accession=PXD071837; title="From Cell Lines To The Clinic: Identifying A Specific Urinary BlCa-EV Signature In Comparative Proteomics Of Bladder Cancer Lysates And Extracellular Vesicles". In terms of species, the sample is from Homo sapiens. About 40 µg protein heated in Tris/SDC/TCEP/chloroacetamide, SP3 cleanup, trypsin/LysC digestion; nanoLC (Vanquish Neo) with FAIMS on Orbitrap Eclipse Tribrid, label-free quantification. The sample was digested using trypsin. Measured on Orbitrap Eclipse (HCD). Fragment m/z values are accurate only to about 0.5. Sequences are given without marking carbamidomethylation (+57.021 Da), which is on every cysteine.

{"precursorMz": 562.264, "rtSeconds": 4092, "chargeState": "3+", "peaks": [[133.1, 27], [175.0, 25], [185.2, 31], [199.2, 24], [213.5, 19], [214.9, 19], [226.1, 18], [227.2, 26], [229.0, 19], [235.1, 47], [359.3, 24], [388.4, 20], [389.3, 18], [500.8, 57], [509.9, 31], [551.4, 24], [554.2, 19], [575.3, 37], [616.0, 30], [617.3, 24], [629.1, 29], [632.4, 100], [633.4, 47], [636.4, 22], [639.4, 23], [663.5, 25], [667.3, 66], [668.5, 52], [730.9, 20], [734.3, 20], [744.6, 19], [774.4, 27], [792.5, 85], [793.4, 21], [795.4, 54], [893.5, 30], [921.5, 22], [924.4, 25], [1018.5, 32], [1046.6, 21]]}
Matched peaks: {"359.3": "y3", "575.3": "y5", "632.4": "y6", "792.5": "y7", "921.5": "y8", "1018.5": "y9", "509.9": "y9^2+", "663.5": "y12^2+", "554.2": "b5", "667.3": "b6", "893.5": "b8", "774.4": "y7-H2O", "500.8": "y9-H2O^2+", "235.1": "a2", "639.4": "a6", "633.4": "y6 isotope", "793.4": "y7 isotope"}
Matches:
* DFPHGIPECGTDALR	99%
Molecular formula: C72H109N21O24S; Intensity explained: 54%; From protein: Valine--tRNA ligase, mitochondrial (VARS2, Q5ST30); Location: 705-719; Taxon: Homo sapiens; Precursor neutral mass: 1683.770 Da